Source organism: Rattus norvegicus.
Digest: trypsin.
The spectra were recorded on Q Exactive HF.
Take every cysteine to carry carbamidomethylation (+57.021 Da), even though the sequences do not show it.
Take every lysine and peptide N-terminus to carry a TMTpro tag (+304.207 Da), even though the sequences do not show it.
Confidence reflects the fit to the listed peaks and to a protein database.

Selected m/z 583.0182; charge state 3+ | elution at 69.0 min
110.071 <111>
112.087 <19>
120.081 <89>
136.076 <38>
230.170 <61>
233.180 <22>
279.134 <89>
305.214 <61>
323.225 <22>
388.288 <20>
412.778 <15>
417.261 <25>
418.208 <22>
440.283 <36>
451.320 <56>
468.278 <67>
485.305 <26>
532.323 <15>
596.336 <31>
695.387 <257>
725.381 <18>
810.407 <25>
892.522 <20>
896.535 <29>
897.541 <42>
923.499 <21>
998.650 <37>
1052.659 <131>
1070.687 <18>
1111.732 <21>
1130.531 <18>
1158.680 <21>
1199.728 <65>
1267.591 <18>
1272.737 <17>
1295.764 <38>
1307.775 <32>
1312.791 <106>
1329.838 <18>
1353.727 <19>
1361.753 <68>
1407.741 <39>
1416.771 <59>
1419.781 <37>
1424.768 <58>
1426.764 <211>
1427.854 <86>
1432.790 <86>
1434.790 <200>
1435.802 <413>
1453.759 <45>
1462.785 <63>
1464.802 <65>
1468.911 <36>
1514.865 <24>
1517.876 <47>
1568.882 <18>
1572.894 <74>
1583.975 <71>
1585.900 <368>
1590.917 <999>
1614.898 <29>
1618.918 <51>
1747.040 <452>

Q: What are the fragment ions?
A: 112.09 immonium R-NH3, 120.08 immonium F, 136.08 immonium Y, 279.13 y2, 305.21 tag ion, 412.78 b2++, 418.21 y3-NH3, 695.39 y5, 810.41 y6, 923.50 y7, 1052.66 b4, 1199.73 b5, 1468.91 b7, 1747.04 precursor

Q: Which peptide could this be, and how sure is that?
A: SKLDFLRPY, probability 99%

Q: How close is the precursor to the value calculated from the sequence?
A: Against the calculated m/z of 583.0181, the error is +0.1 ppm.

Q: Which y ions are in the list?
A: y2, y5, y6 and y7.

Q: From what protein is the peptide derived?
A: Proteasome subunit beta type-7 (Psmb7, Q9JHW0), residues 224 to 232.